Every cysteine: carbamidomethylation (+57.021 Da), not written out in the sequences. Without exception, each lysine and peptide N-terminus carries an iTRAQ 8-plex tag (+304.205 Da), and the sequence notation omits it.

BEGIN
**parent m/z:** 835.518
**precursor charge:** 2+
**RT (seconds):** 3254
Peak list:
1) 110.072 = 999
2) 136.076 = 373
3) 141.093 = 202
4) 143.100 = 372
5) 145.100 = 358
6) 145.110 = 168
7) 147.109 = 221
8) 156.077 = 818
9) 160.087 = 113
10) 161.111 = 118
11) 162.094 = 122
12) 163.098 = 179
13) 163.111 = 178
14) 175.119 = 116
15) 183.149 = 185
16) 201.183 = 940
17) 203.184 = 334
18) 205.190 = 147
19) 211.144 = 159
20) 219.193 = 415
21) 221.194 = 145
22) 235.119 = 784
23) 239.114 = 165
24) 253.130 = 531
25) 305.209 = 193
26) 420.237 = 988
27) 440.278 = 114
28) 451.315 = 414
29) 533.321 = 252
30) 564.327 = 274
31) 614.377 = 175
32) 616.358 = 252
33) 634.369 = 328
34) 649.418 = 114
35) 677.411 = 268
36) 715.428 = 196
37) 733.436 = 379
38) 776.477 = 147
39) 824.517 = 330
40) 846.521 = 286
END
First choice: DITVLPIYK - confident, 99%
Modifications: only the fixed ones
Elemental formula: C65[13C]14H132N16[15N]2O20
Monoisotopic mass: 1669.0276 Da
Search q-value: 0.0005
Protein match: Collagen alpha-1(XII) chain (COL12A1, Q99715)
Species: Homo sapiens
Precursor neutral mass: 1669.021 Da
Termini: one end was not made by the enzyme
Order not shown by the fragments: P6-I7
Peak assignments: {"immonium Y": 136.076, "tag ion": 305.209, "b1": 420.237, "y1": 451.315, "b2": 533.321, "y2": 614.377, "b3-H2O": 616.358, "b3": 634.369, "b4-H2O": 715.428, "b4": 733.436, "y4": 824.517, "b5": 846.521}

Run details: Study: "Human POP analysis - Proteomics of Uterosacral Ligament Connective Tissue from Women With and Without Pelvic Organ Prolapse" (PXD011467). The sample originates from Homo sapiens. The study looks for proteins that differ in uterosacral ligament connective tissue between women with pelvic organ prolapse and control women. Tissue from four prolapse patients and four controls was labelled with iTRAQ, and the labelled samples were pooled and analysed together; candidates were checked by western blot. Sample details: material: uterosacral ligament connective tissue. Enzyme used for proteolysis: trypsin. Spectra were acquired on Q Exactive.